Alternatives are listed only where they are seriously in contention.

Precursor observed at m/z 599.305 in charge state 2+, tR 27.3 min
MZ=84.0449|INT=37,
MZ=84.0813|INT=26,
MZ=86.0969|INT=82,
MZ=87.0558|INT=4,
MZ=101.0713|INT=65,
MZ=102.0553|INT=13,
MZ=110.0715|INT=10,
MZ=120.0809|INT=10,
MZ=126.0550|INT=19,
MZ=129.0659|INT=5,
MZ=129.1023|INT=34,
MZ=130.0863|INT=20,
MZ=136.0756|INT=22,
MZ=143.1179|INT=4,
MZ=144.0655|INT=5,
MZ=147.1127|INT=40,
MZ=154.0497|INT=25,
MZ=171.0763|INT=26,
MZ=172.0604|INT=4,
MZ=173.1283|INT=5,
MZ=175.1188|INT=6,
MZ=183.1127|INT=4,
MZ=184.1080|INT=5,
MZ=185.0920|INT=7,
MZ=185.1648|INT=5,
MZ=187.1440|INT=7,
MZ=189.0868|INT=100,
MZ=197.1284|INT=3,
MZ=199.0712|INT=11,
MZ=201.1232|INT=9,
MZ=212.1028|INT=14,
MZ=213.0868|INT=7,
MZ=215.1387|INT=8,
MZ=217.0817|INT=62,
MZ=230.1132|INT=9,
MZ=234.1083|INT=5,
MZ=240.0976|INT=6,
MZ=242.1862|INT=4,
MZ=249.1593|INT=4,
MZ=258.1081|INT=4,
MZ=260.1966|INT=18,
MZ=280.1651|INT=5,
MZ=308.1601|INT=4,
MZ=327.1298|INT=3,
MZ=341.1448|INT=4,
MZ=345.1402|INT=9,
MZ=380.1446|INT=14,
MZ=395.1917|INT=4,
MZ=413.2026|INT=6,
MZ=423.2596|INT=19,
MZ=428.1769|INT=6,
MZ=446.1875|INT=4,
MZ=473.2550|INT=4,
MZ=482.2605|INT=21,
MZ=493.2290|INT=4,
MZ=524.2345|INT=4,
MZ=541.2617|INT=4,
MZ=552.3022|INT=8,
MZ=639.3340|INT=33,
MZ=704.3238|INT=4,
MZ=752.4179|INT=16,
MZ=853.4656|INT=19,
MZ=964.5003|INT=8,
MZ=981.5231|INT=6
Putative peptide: SEQTLSEYLK (prob. 99%)
PTMs: none | Monoisotopic mass: 1196.5925 Da | Matched intensity: 81% | Neutral mass: 1196.595 Da | Order not fixed by the main ion series: S1-E2
Labelled peaks:
- 84.0449: imm E-H2O
- 84.0813: imm K-NH3
- 86.0969: imm L/I
- 101.0713: imm Q
- 102.0553: imm E
- 129.1023: y1-H2O
- 130.0863: y1-NH3
- 136.0756: imm Y
- 147.1127: y1
- 173.1283: internal LS-CO
- 183.1127: internal LS-H2O
- 187.1440: internal TL-CO
- 189.0868: a2
- 197.1284: internal TL-H2O
- 199.0712: b2-H2O
- 201.1232: internal LS
- 212.1028: internal QT-H2O
- 215.1387: internal TL
- 217.0817: b2
- 230.1132: internal QT
- 240.0976: internal EQ-H2O
- 242.1862: y2-H2O
- 258.1081: internal EQ
- 260.1966: y2
- 327.1298: b3-H2O
- 345.1402: b3
- 380.1446: internal SEY
- 423.2596: y3
- 428.1769: b4-H2O
- 446.1875: b4
- 482.2605: y8-H2O(2+)
- 493.2290: internal LSEY
- 541.2617: b5-H2O
- 552.3022: y4
- 639.3340: y5
- 752.4179: y6
- 853.4656: y7
- 964.5003: y8-NH3
- 981.5231: y8

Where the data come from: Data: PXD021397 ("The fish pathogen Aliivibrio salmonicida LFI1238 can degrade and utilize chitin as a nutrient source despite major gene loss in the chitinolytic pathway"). Organism(s): Aliivibrio salmonicida LFI1238. Sample conditions: strain: LFI1238; medium: minimal medium with 1% beta-chitin as sole carbon source; time: mid-exponential phase. The sample was digested using trypsin. For these measurements the instrument was Q Exactive and fragmentation was done by HCD.